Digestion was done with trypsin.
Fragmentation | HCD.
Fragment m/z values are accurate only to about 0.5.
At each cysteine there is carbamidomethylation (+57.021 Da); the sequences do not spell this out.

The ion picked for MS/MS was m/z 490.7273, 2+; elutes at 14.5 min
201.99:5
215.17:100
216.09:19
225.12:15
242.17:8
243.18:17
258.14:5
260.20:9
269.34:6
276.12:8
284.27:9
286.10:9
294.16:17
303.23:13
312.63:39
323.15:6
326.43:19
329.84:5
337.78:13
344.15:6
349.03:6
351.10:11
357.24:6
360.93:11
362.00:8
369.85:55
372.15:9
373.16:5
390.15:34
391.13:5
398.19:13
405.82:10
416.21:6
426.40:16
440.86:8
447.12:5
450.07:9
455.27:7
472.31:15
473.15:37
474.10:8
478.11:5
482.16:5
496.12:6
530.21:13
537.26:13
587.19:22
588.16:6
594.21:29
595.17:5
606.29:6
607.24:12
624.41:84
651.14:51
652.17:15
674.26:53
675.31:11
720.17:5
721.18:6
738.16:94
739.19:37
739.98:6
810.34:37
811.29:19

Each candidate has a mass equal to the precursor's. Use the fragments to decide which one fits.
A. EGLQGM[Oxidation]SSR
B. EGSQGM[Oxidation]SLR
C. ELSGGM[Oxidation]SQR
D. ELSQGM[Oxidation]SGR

Option C.

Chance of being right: 0.99
Interpreted peaks: 215.17 -> a2 | 225.12 -> b2-H2O | 243.18 -> b2 | 286.10 -> y2-NH3 | 303.23 -> y2 | 326.43 -> y6++ | 369.85 -> y7++ | 372.15 -> y3-H2O | 390.15 -> y3 | 391.13 -> y3 iso1 | 416.21 -> a5 | 426.40 -> y8++ | 537.26 -> y4 | 594.21 -> y5 | 595.17 -> y5 iso1 | 651.14 -> y6 | 652.17 -> y6 iso1 | 720.17 -> y7-H2O | 721.18 -> y7-NH3 | 738.16 -> y7 | 739.19 -> y7 iso1